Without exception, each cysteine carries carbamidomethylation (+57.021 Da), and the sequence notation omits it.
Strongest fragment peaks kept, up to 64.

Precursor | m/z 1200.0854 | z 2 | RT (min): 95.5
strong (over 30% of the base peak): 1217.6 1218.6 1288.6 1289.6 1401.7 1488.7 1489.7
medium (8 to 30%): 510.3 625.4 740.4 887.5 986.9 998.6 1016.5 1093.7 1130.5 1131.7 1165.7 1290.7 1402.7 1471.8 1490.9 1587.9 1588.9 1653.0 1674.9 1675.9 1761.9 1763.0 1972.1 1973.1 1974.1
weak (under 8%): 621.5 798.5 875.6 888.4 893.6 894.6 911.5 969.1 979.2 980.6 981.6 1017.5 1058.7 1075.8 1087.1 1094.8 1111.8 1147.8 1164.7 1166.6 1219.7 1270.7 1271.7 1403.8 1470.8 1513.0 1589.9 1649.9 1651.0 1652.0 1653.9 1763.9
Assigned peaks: 510.3 [y4], 625.4 [y5], 740.4 [y6], 887.5 [y7], 1016.5 [y8], 1130.5 [y9], 1217.6 [y10], 1288.6 [y11], 1401.7 [y12], 1488.7 [y13], 1587.9 [y14], 1674.9 [y15], 1761.9 [y16], 1972.1 [y18], 986.9 [y18^2], 1087.1 [y20^2], 911.5 [b9], 998.6 [b10], 1111.8 [b11], 1513.0 [b15], 1470.8 [y13-H2O], 1471.8 [y13-NH3], 621.5 [b6-NH3], 893.6 [b9-H2O], 980.6 [b10-H2O], 981.6 [b10-NH3], 1093.7 [b11-H2O], 1164.7 [b12-H2O], 1165.7 [b12-NH3], 888.4 [y7+i], 1017.5 [y8+i], 1166.6 [b12-NH3+i], 1218.6 [y10+i], 1289.6 [y11+i], 1402.7 [y12+i], 1489.7 [y13+i], 1588.9 [y14+i], 1675.9 [y15+i], 1763.0 [y16+i], 1973.1 [y18+i]
Peptide: LINSPISSVSLASNEFDDFSEK
Confidence: 99%
Molecular formula: C105H163N25O39
Calculated mass: 2398.1540 Da
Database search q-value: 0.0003
Source protein: ABC transporter ATP binding protein (mhp611, Q5ZZU6)
Location: 66-87
Protein's organism: Mesomycoplasma hyopneumoniae

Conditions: Species listed for the study: Mesomycoplasma hyopneumoniae 232 and Mycoplasma feriruminatoris. The sample: strain: 232; material: cells; medium: Hayflick medium without glucose with 0.5% sodium pyruvate; time: 48 h growth. Digestion of the proteins employed trypsin. Tandem mass spectra were obtained on LTQ Orbitrap Velos by means of CID fragmentation. Fragment masses are of low resolution, good to about 0.5 m/z.